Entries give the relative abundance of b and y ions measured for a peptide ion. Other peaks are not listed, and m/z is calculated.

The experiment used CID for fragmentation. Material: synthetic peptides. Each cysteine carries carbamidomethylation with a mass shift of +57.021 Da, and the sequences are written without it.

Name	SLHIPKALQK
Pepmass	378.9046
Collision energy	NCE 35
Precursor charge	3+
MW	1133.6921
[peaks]
	mz 138.09 abund 15 "y2²⁺"
	mz 147.11 abund 173 "y1"
	mz 169.59 abund 1 "b3²⁺"
	mz 194.63 abund 12 "y3²⁺"
	mz 201.12 abund 165 "b2"
	mz 226.14 abund 76 "b4²⁺"
	mz 230.15 abund 64 "y4²⁺"
	mz 275.17 abund 55 "y2"
	mz 294.20 abund 37 "y5²⁺"
	mz 338.18 abund 294 "b3"
	mz 338.71 abund 294 "b6²⁺"
	mz 342.72 abund 255 "y6²⁺"
	mz 388.26 abund 106 "y3"
	mz 399.27 abund 285 "y7²⁺"
	mz 430.77 abund 96 "b8²⁺"
	mz 451.27 abund 159 "b4"
	mz 459.29 abund 284 "y4"
	mz 467.80 abund 999 "y8²⁺"
	mz 494.80 abund 147 "b9²⁺"
	mz 524.34 abund 49 "y9²⁺"
	mz 548.32 abund 27 "b5"
	mz 587.39 abund 38 "y5"
	mz 676.41 abund 8 "b6"
	mz 684.44 abund 300 "y6"
	mz 747.45 abund 5 "b7"
	mz 797.52 abund 11 "y7"
	mz 860.54 abund 12 "b8"

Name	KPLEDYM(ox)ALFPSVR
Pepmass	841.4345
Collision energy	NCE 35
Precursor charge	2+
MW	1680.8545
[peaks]
	mz 274.19 abund 11 "y2"
	mz 339.24 abund 44 "b3"
	mz 361.22 abund 48 "y3"
	mz 395.23 abund 13 "y7²⁺"
	mz 447.21 abund 2 "b7²⁺"
	mz 458.27 abund 999 "y4"
	mz 468.28 abund 89 "b4"
	mz 539.27 abund 9 "b9²⁺"
	mz 550.28 abund 12 "y9²⁺"
	mz 583.31 abund 349 "b5"
	mz 605.34 abund 806 "y5"
	mz 607.80 abund 11 "y10²⁺"
	mz 612.80 abund 7 "b10²⁺"
	mz 661.33 abund 21 "b11²⁺"
	mz 672.32 abund 5 "y11²⁺"
	mz 718.42 abund 322 "y6"
	mz 746.37 abund 156 "b6"
	mz 754.38 abund 8 "b13²⁺"
	mz 777.39 abund 647 "y13²⁺"
	mz 789.46 abund 356 "y7"
	mz 893.41 abund 77 "b7"
	mz 936.50 abund 130 "y8"
	mz 964.44 abund 99 "b8"
	mz 1077.53 abund 308 "b9"
	mz 1099.56 abund 567 "y9"
	mz 1214.59 abund 313 "y10"
	mz 1224.60 abund 567 "b10"
	mz 1321.65 abund 15 "b11"
	mz 1343.63 abund 419 "y11"
	mz 1408.68 abund 3 "b12"
	mz 1456.71 abund 236 "y12"
	mz 1507.75 abund 73 "b13"
	mz 1553.77 abund 147 "y13"

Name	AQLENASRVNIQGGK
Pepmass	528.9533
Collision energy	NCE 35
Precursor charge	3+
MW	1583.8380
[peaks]
	mz 195.11 abund 1 "y4²⁺"
	mz 200.10 abund 69 "b2"
	mz 204.13 abund 1 "y2"
	mz 261.16 abund 5 "y3"
	mz 308.67 abund 1 "y6²⁺"
	mz 313.19 abund 21 "b3"
	mz 358.21 abund 2 "y7²⁺"
	mz 389.21 abund 7 "y4"
	mz 435.73 abund 27 "b8²⁺"
	mz 436.26 abund 14 "y8²⁺"
	mz 442.23 abund 10 "b4"
	mz 479.78 abund 28 "y9²⁺"
	mz 485.26 abund 10 "b9²⁺"
	mz 502.30 abund 10 "y5"
	mz 515.29 abund 15 "y10²⁺"
	mz 542.28 abund 5 "b10²⁺"
	mz 556.27 abund 2 "b5"
	mz 572.32 abund 43 "y11²⁺"
	mz 598.82 abund 10 "b11²⁺"
	mz 616.34 abund 14 "y6"
	mz 627.31 abund 8 "b6"
	mz 636.84 abund 132 "y12²⁺"
	mz 662.85 abund 7 "b12²⁺"
	mz 691.36 abund 2 "b13²⁺"
	mz 693.38 abund 999 "y13²⁺"
	mz 714.34 abund 3 "b7"
	mz 715.41 abund 15 "y7"
	mz 719.87 abund 5 "b14²⁺"
	mz 757.41 abund 9 "y14²⁺"
	mz 870.44 abund 3 "b8"
	mz 871.51 abund 1 "y8"
	mz 958.54 abund 1 "y9"
	mz 969.51 abund 1 "b9"
	mz 1029.58 abund 1 "y10"
	mz 1083.55 abund 1 "b10"
	mz 1143.62 abund 1 "y11"

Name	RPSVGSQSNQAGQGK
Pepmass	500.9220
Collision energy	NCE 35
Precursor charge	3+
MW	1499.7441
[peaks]
	mz 147.11 abund 10 "y1"
	mz 171.10 abund 1 "b3²⁺"
	mz 195.11 abund 7 "y4²⁺"
	mz 204.13 abund 235 "y2"
	mz 220.63 abund 1 "b4²⁺"
	mz 230.63 abund 1 "y5²⁺"
	mz 249.15 abund 20 "b5²⁺"
	mz 254.16 abund 104 "b2"
	mz 292.66 abund 100 "b6²⁺"
	mz 294.66 abund 58 "y6²⁺"
	mz 332.19 abund 68 "y3"
	mz 341.19 abund 24 "b3"
	mz 351.68 abund 155 "y7²⁺"
	mz 356.69 abund 318 "b7²⁺"
	mz 389.21 abund 739 "y4"
	mz 395.20 abund 232 "y8²⁺"
	mz 400.21 abund 420 "b8²⁺"
	mz 440.26 abund 152 "b4"
	mz 457.23 abund 348 "b9²⁺"
	mz 459.23 abund 82 "y9²⁺"
	mz 460.25 abund 999 "y5"
	mz 497.28 abund 12 "b5"
	mz 521.26 abund 831 "b10²⁺"
	mz 531.25 abund 75 "y11²⁺"
	mz 556.78 abund 994 "b11²⁺"
	mz 580.79 abund 6 "y12²⁺"
	mz 584.32 abund 164 "b6"
	mz 585.29 abund 193 "b12²⁺"
	mz 588.31 abund 410 "y6"
	mz 624.30 abund 76 "y13²⁺"
	mz 649.32 abund 756 "b13²⁺"
	mz 677.83 abund 128 "b14²⁺"
	mz 702.35 abund 371 "y7"
	mz 712.37 abund 274 "b7"
	mz 789.38 abund 354 "y8"
	mz 799.41 abund 116 "b8"
	mz 913.45 abund 40 "b9"
	mz 917.44 abund 9 "y9"
	mz 1041.51 abund 3 "b10"
	mz 1112.54 abund 1 "b11"
	mz 1169.57 abund 1 "b12"

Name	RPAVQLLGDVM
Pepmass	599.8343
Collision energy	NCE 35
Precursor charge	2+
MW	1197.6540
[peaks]
	mz 249.13 abund 57 "y2"
	mz 254.16 abund 13 "b2"
	mz 325.20 abund 7 "b3"
	mz 333.21 abund 4 "b6²⁺"
	mz 364.15 abund 9 "y3"
	mz 389.75 abund 45 "b7²⁺"
	mz 418.26 abund 15 "b8²⁺"
	mz 421.18 abund 52 "y4"
	mz 424.27 abund 57 "b4"
	mz 475.77 abund 490 "b9²⁺"
	mz 525.31 abund 999 "b10²⁺"
	mz 534.26 abund 68 "y5"
	mz 552.33 abund 55 "b5"
	mz 647.34 abund 27 "y6"
	mz 665.41 abund 86 "b6"
	mz 775.40 abund 46 "y7"
	mz 778.49 abund 231 "b7"
	mz 835.51 abund 49 "b8"
	mz 874.47 abund 5 "y8"
	mz 945.51 abund 7 "y9"
	mz 950.54 abund 327 "b9"
	mz 1042.56 abund 1 "y10"
	mz 1049.61 abund 130 "b10"

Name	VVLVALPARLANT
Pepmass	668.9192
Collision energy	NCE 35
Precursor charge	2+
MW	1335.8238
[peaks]
	mz 199.14 abund 17 "b2"
	mz 234.11 abund 44 "y2"
	mz 305.15 abund 7 "y3"
	mz 312.23 abund 59 "b3"
	mz 411.30 abund 72 "b4"
	mz 418.23 abund 22 "y4"
	mz 428.26 abund 2 "y8²⁺"
	mz 460.31 abund 2 "b9²⁺"
	mz 463.77 abund 1 "y9²⁺"
	mz 482.33 abund 159 "b5"
	mz 513.31 abund 3 "y10²⁺"
	mz 516.85 abund 12 "b10²⁺"
	mz 552.37 abund 39 "b11²⁺"
	mz 569.85 abund 69 "y11²⁺"
	mz 574.33 abund 26 "y5"
	mz 595.42 abund 711 "b6"
	mz 609.39 abund 241 "b12²⁺"
	mz 619.39 abund 2 "y12²⁺"
	mz 645.37 abund 13 "y6"
	mz 692.47 abund 10 "b7"
	mz 742.42 abund 999 "y7"
	mz 763.51 abund 21 "b8"
	mz 855.50 abund 201 "y8"
	mz 919.61 abund 54 "b9"
	mz 926.54 abund 238 "y9"
	mz 1025.61 abund 67 "y10"
	mz 1032.69 abund 49 "b10"
	mz 1103.73 abund 208 "b11"
	mz 1138.69 abund 27 "y11"
	mz 1217.77 abund 2 "b12"

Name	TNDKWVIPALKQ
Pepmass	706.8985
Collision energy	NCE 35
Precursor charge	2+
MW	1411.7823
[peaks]
	mz 216.10 abund 10 "b2"
	mz 275.17 abund 93 "y2"
	mz 331.12 abund 56 "b3"
	mz 335.22 abund 3 "y6²⁺"
	mz 388.26 abund 46 "y3"
	mz 429.23 abund 19 "b7²⁺"
	mz 459.22 abund 86 "b4"
	mz 459.29 abund 86 "y4"
	mz 477.76 abund 7 "b8²⁺"
	mz 477.79 abund 7 "y8²⁺"
	mz 513.27 abund 25 "b9²⁺"
	mz 541.84 abund 61 "y9²⁺"
	mz 556.35 abund 999 "y5"
	mz 569.82 abund 13 "b10²⁺"
	mz 599.35 abund 65 "y10²⁺"
	mz 633.86 abund 31 "b11²⁺"
	mz 645.30 abund 150 "b5"
	mz 656.37 abund 16 "y11²⁺"
	mz 669.43 abund 270 "y6"
	mz 744.37 abund 241 "b6"
	mz 768.50 abund 165 "y7"
	mz 857.45 abund 914 "b7"
	mz 954.50 abund 282 "b8"
	mz 954.58 abund 282 "y8"
	mz 1025.54 abund 101 "b9"
	mz 1082.67 abund 31 "y9"
	mz 1138.63 abund 336 "b10"
	mz 1197.70 abund 18 "y10"
	mz 1266.72 abund 75 "b11"
	mz 1311.74 abund 1 "y11"

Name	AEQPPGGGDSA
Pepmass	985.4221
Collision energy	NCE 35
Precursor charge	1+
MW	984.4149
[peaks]
	mz 292.11 abund 1 "y3"
	mz 329.15 abund 1 "b3"
	mz 349.14 abund 1 "y4"
	mz 406.16 abund 2 "y5"
	mz 426.20 abund 3 "b4"
	mz 463.18 abund 7 "y6"
	mz 523.25 abund 1 "b5"
	mz 560.23 abund 43 "y7"
	mz 580.27 abund 8 "b6"
	mz 637.29 abund 14 "b7"
	mz 657.28 abund 999 "y8"
	mz 694.32 abund 12 "b8"
	mz 785.34 abund 80 "y9"
	mz 809.34 abund 32 "b9"
	mz 896.37 abund 50 "b10"
	mz 914.39 abund 2 "y10"